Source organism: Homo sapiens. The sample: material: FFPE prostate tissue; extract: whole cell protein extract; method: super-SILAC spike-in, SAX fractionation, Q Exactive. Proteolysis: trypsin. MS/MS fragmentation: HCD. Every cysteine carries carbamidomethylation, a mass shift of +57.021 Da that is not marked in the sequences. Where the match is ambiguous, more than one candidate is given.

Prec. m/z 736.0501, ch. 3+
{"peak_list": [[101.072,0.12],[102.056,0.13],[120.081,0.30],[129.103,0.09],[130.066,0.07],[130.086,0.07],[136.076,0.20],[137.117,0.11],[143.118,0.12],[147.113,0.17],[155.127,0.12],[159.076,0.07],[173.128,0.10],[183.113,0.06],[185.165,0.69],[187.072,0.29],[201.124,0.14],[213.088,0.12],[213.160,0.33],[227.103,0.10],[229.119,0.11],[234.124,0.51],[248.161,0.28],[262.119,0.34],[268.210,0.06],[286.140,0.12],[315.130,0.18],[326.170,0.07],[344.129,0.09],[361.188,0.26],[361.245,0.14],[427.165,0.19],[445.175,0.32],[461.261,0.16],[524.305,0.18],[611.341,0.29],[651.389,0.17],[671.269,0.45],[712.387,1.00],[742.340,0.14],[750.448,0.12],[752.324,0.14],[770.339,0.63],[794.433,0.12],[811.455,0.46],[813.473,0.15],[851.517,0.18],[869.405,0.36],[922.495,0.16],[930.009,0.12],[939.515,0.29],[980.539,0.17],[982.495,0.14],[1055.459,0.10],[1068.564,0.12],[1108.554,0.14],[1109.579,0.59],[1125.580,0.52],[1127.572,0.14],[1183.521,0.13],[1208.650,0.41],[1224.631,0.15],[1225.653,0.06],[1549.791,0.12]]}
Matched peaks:
147.113 y1
248.161 y2
361.245 y3
524.305 y4
611.341 y5
712.387 y6
811.455 y7
939.515 y8
1068.564 y9
1125.580 y10
213.160 b2
982.495 b9
129.103 y1-H2O
130.086 y1-NH3
794.433 y7-NH3
922.495 y8-NH3
461.261 y8-H2O^2
1108.554 y10-NH3
185.165 a2
159.076 internal-GE-CO
173.128 internal-VT-CO
183.113 internal-VT-H2O
187.072 internal-GE
201.124 internal-VT
213.088 internal-PN(deam)
227.103 internal-PE
229.119 internal-EV
286.140 internal-VGE
315.130 internal-GEQ
326.170 internal-PEV
344.129 internal-PN(deam)M
445.175 internal-PN(deam)MT
671.269 internal-PN(deam)MTPE
101.072 imm(Q)
102.056 imm(E)
136.076 imm(Y)
Best hit: LVPN(deam)MTPEVVGEQVTSYLTK
Posterior probability: 99%
Precursor mass error: +2.1 ppm | Intensity explained: 57% | Backbone bonds with an ion: 12 of 19 | Organism: Homo sapiens | Observed mass: 2205.128 Da | Order not shown by the fragments: L1-V2, P3-V9